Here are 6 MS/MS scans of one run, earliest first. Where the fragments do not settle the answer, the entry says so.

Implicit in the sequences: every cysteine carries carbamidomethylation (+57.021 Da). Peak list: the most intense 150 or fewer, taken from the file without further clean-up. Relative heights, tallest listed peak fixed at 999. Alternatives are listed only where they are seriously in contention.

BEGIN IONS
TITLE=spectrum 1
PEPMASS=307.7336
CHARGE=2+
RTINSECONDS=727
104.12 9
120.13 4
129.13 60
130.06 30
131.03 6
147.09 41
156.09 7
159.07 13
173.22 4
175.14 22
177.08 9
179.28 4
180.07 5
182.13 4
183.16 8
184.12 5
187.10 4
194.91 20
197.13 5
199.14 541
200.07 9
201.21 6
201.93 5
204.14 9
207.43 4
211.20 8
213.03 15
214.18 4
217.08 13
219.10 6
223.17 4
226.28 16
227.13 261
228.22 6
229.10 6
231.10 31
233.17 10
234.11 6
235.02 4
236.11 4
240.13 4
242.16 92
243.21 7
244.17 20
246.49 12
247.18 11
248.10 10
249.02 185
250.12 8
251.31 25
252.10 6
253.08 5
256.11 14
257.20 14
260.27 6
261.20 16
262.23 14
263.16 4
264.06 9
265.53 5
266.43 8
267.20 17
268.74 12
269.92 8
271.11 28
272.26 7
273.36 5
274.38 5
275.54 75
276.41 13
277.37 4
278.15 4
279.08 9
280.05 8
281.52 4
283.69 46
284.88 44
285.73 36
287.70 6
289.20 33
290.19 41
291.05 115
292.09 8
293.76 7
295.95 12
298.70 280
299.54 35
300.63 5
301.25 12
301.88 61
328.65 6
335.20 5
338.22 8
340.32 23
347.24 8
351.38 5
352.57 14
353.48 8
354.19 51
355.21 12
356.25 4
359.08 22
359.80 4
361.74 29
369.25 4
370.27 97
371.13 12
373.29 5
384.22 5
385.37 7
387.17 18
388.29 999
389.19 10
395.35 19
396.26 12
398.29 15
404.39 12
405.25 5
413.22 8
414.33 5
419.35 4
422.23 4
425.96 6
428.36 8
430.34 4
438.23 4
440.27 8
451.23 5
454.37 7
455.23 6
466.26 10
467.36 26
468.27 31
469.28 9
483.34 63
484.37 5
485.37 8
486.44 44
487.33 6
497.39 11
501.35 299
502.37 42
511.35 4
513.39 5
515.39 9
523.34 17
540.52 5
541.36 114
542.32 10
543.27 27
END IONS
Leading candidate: no confident match

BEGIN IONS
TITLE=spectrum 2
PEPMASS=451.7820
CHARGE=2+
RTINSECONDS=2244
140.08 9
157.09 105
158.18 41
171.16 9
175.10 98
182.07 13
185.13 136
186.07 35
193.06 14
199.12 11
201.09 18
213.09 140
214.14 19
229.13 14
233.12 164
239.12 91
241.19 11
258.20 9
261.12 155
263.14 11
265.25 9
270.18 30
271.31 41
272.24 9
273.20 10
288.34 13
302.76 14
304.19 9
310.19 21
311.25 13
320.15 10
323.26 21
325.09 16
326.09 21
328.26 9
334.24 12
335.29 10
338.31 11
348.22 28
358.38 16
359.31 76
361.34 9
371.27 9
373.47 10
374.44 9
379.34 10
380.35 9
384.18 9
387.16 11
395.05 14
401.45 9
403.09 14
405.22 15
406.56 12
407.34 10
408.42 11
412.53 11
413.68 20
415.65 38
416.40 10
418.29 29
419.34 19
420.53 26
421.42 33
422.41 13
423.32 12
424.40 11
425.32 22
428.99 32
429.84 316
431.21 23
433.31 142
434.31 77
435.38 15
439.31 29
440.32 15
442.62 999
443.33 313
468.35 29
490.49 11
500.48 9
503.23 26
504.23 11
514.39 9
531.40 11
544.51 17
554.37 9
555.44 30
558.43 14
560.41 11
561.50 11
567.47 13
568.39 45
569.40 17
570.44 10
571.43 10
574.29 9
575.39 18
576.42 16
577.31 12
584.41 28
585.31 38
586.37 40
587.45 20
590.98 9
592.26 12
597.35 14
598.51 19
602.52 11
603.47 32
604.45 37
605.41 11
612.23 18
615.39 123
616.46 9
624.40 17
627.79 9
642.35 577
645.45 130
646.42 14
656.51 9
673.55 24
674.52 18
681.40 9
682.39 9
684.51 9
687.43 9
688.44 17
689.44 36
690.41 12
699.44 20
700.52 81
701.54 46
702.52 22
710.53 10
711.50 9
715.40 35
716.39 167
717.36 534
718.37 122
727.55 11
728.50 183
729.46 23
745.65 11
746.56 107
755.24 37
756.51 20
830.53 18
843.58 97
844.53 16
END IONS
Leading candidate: RTPLFIR (favoured, 70%); alternatively other (outside chance, 30%)
Assignments:
157.09,y1-H2O
175.10,y1
270.18,y2-H2O
271.31,y2-NH3
323.26,y5(2+)
418.29,y3-NH3
442.62,precursor-H2O(2+)
468.35,b4
615.39,b5
616.46,b5 iso1
645.45,y5
646.42,y5 iso1
700.52,a6
728.50,b6
746.56,y6

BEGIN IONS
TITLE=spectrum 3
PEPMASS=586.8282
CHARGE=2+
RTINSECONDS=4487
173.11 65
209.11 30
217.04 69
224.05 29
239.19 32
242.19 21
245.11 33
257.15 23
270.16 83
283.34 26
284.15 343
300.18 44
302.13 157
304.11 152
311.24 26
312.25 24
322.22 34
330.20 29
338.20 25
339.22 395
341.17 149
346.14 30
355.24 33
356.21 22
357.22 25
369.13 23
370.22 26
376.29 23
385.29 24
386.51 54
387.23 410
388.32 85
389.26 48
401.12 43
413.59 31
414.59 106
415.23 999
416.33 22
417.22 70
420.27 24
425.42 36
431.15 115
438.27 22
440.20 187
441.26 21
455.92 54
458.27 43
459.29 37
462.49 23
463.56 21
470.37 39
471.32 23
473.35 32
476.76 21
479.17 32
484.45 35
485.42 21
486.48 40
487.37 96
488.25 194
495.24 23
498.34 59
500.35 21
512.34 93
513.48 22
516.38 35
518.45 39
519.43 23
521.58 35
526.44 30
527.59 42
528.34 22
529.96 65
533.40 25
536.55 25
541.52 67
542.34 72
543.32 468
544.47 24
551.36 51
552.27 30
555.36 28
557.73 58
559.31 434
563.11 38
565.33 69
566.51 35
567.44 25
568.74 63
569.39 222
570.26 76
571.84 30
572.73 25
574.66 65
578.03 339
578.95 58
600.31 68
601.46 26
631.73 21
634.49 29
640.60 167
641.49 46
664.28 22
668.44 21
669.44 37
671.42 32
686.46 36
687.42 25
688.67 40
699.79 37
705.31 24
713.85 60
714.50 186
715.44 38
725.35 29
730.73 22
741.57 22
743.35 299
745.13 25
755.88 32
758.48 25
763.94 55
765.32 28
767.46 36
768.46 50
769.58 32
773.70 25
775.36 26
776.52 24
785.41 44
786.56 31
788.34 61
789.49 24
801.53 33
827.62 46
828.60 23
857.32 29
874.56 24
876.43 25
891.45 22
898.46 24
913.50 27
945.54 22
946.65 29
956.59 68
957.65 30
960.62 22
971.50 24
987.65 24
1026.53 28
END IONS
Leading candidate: SEELNLVLQK (probable, 90%)
Calculated mass: 1171.6449 Da
Intensity explained: 17%
Organism: Bacillus subtilis
Assignments:
217.04,b2
346.14,b3
414.59,y7(2+)
431.15,a4
487.37,y4
543.32,y9(2+)
578.03,precursor-H2O(2+)
686.46,b6
714.50,y6
715.44,y6 iso1
785.41,b7
898.46,b8
956.59,y8
957.65,y8 iso1
1026.53,b9

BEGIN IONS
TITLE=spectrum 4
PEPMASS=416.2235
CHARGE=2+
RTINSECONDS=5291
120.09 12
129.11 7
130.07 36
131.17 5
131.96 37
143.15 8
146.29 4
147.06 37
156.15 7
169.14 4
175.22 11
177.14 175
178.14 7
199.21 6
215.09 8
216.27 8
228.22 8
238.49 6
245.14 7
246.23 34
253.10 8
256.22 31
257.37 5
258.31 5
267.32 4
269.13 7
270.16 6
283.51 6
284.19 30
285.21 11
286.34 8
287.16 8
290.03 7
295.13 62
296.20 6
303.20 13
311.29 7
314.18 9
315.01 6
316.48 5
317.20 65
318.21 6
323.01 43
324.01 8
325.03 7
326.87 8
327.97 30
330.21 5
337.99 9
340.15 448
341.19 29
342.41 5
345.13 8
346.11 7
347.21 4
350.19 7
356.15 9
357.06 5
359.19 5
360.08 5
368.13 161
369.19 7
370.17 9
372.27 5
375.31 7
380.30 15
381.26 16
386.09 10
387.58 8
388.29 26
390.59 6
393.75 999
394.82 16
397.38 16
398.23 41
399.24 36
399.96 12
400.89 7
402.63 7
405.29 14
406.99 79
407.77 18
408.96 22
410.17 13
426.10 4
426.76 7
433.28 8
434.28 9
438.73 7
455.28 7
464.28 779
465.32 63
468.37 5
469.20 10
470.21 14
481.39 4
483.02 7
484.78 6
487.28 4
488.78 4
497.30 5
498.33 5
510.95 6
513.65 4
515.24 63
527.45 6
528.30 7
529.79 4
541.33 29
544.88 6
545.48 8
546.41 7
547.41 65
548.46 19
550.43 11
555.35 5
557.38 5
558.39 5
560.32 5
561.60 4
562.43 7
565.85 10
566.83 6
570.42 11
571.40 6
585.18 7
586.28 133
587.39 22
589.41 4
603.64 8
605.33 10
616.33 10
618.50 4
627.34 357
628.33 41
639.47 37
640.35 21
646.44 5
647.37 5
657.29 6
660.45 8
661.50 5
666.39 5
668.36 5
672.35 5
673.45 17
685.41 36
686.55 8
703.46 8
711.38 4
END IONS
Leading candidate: EPKCAVK (uncertain, 40%); alternatively other (uncertain, 60%)
Assignments:
130.07,y1-NH3
147.06,y1
246.23,y2
317.20,y3
515.24,b4
586.28,b5

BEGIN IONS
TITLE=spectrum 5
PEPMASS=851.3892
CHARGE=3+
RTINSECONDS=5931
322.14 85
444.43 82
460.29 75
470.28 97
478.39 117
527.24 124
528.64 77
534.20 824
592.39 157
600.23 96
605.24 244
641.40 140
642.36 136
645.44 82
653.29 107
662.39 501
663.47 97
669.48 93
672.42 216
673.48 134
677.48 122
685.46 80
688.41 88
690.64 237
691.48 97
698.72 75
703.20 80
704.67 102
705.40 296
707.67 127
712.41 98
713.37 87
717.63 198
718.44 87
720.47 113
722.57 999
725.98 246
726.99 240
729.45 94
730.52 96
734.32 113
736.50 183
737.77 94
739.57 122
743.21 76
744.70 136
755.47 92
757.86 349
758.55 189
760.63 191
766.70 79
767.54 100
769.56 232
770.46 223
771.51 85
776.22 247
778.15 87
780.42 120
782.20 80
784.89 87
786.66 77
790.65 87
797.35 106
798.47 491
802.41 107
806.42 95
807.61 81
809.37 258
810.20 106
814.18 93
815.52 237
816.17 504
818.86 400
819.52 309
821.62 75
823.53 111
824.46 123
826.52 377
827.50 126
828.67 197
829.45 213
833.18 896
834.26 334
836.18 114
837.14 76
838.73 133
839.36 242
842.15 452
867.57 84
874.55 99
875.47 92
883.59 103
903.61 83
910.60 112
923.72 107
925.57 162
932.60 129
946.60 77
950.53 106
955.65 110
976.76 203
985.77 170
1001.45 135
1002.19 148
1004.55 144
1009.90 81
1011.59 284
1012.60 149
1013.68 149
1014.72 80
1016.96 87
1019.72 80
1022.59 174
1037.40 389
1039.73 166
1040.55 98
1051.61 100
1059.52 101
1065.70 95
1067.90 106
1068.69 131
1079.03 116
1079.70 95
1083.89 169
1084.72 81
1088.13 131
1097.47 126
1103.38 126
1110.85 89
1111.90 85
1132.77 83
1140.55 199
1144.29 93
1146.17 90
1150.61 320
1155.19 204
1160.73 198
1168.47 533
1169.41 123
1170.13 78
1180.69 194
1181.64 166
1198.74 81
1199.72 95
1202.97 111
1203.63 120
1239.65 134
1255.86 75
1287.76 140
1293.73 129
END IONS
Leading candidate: none found

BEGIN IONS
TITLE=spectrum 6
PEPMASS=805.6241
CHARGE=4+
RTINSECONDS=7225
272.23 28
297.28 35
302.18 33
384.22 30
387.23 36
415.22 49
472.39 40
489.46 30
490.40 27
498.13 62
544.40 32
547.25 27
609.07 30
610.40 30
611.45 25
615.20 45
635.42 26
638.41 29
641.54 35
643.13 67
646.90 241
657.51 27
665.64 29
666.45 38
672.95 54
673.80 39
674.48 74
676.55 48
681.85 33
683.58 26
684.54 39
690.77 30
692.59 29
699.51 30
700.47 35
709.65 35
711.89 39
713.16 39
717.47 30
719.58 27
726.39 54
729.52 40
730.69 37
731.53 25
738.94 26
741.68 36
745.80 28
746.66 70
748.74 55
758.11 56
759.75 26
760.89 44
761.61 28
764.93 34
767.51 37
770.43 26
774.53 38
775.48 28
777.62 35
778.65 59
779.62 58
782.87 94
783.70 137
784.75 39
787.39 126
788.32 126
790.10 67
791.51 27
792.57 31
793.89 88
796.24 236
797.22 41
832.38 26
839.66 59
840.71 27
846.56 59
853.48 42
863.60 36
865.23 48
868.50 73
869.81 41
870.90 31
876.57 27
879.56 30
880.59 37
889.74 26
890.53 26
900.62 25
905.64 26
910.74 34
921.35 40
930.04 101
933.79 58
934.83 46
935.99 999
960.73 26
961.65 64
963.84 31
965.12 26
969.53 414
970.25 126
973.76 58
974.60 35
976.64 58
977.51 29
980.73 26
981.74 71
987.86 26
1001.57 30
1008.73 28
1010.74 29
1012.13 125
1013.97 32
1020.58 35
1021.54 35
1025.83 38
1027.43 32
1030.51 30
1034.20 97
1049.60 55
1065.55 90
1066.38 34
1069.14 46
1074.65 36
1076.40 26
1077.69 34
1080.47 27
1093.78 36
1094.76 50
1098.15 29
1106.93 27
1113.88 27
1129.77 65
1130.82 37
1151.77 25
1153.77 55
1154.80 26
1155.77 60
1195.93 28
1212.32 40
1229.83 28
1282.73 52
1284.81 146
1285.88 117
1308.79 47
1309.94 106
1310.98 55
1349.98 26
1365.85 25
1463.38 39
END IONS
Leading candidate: DADLPDGLLDQEPYYVADCHLYPQHFK (secure, 99%)
Calculated mass: 3218.4655 Da
Intensity explained: 25%
Organism: Bacillus subtilis
Assignments:
302.18,b3
415.22,b4
646.90,y15(3+)
935.99,y23(3+)
969.53,y15(2+)
970.25,b25-H2O(3+)
1012.13,y25(3+)
1034.20,y16(2+)

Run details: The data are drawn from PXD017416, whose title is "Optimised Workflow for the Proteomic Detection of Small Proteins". Sample: Bacillus subtilis subsp. subtilis str. 168. Recorded for this sample: strain: 168 trp+; material: cells; extract: trypsin digest; method: LTQ Orbitrap Elite, CID. Digestion: trypsin. Frag. method: CID. Low-resolution MS/MS; allow 0.5 m/z on fragment masses.